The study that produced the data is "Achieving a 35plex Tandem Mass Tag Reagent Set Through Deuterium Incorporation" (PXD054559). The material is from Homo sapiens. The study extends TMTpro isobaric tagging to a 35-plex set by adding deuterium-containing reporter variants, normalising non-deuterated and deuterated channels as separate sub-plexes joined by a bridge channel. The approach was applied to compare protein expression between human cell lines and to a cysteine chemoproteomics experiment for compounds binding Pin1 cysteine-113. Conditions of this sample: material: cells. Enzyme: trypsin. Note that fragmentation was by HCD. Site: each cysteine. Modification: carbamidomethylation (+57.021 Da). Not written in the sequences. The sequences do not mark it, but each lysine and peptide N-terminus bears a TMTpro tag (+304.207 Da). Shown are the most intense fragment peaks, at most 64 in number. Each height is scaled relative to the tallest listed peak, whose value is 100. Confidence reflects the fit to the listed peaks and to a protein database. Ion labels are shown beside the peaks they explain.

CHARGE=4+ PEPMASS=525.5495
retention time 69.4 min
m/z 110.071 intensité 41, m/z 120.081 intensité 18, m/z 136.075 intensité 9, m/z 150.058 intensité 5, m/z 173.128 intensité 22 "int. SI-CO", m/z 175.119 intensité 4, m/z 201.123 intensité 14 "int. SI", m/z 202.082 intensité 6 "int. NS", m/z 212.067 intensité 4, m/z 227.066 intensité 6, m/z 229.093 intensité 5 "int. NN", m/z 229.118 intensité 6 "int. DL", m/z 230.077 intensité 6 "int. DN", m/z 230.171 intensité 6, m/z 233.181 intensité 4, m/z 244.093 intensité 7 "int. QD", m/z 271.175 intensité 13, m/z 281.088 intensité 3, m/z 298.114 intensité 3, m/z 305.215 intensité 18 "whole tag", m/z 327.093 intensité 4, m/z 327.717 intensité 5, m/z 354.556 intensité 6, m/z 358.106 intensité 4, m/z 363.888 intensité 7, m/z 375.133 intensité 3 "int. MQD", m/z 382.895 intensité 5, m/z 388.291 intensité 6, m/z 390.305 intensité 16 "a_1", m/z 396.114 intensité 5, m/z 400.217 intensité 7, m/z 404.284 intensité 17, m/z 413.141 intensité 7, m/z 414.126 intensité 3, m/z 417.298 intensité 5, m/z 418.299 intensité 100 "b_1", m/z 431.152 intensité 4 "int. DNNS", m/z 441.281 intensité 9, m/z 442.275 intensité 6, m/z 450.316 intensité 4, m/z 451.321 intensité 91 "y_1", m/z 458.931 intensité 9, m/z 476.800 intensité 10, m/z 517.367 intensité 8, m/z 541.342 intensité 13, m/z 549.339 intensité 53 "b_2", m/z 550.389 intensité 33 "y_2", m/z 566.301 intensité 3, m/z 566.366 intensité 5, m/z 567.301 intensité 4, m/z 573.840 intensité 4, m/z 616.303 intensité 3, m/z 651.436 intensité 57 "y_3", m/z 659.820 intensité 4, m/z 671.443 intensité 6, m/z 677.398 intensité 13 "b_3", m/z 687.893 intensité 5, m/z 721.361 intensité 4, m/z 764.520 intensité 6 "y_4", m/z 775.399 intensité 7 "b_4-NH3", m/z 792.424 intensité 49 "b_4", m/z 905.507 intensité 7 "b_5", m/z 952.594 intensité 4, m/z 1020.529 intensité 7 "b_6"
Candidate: LMQDLDNNSITVK (prob. 0.99)
Molecular formula: C78[13C]14H157N19[15N]4O29S | Calculated mass: 2098.1589 Da | Matched intensity: 64% | Bond coverage: 10 of 12 | Protein match: Pericentriolar material 1 protein (PCM1, Q15154) | Residues: 1689-1701 | Protein's organism: Homo sapiens | Neutral mass: 2098.169 Da